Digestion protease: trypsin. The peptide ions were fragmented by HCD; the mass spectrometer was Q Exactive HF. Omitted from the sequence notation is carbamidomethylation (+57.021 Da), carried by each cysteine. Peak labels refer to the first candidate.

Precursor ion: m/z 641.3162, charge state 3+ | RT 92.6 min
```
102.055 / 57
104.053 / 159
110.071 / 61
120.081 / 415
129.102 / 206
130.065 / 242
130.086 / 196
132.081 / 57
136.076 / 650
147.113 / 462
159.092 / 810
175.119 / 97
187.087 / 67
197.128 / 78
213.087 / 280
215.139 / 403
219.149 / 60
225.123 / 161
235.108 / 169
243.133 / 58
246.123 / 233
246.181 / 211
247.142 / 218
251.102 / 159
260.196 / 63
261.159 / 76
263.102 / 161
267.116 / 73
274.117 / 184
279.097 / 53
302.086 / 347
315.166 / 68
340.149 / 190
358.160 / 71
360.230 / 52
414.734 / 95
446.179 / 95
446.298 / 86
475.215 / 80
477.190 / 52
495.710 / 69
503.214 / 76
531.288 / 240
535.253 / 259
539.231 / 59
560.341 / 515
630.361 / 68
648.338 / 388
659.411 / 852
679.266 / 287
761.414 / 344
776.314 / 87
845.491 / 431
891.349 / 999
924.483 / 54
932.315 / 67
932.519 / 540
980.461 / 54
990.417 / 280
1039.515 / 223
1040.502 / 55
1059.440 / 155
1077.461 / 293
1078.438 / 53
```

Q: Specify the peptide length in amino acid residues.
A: Residue count: 16.

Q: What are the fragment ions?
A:
| m/z | ion |
|---|---|
| 147.113 | y1 |
| 246.181 | y2 |
| 446.298 | y4 |
| 560.341 | y5 |
| 659.411 | y6 |
| 845.491 | y7 |
| 932.519 | y8 |
| 279.097 | b2 |
| 679.266 | b5 |
| 776.314 | b6 |
| 891.349 | b7 |
| 446.179 | b7(2+) |
| 990.417 | b8 |
| 495.710 | b8(2+) |
| 1077.461 | b9 |
| 539.231 | b9(2+) |
| 129.102 | y1-H2O |
| 130.086 | y1-NH3 |
| 215.139 | y4-NH3(2+) |
| 414.734 | y7-NH3(2+) |
| 1059.440 | b9-H2O |
| 251.102 | a2 |
| 213.087 | int(PD) |
| 246.123 | int(SW-CO) |
| 274.117 | int(SW) |
| 315.166 | int(NSL) |
| 102.055 | imm(E) |
| 136.076 | imm(Y) |
| 159.092 | imm(W) |

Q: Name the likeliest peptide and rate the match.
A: DYRDEPDVSWVNSLVK
Confidence: 99%

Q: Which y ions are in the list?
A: y1, y2, y4, y5, y6, y7 and y8.

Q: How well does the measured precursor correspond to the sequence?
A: With a calculated m/z of 641.3145, the error comes to +2.6 ppm.

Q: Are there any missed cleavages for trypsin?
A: 1 skipped, after R3.

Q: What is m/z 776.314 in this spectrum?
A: m/z 776.314: b6, the first 6 residues (DYRDEP), charge 1+.